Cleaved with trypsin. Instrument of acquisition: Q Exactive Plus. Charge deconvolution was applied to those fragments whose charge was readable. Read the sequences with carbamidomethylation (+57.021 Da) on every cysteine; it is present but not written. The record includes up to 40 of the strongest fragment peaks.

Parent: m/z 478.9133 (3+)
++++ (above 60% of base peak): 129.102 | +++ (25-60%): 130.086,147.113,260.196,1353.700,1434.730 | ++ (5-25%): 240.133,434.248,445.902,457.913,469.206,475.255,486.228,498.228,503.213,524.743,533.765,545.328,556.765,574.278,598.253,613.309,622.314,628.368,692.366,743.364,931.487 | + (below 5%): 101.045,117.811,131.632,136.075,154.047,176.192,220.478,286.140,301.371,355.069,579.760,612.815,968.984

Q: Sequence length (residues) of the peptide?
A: The peptide is 12 residues long.

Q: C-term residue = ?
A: K (lysine).

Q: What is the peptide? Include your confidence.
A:
  KQNDEKM(ox)DAVLK 99%

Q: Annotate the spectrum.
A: 129.102 -> y1-H2O, 130.086 -> y1-NH3, 147.113 -> y1, 240.133 -> b2-NH3, 260.196 -> y2, 286.140 -> int. DAV, 469.206 -> b4-NH3, 475.255 -> y8 2+, 486.228 -> b4, 503.213 -> b8 2+, 545.328 -> y5, 579.760 -> b10-NH3 2+, 598.253 -> b5-NH3, 628.368 -> y6-CH4SO, 692.366 -> y6, 743.364 -> b6, 931.487 -> y8-H2O, 1434.730 -> precursor

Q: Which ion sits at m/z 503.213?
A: m/z 503.213: b8 2+, the first 8 residues (KQNDEKMD), charge 2+.

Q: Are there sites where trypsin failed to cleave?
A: missed=2; after K1 and K6.

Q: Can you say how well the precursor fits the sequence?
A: The error is -0.2 ppm, given a calculated m/z of 478.9134.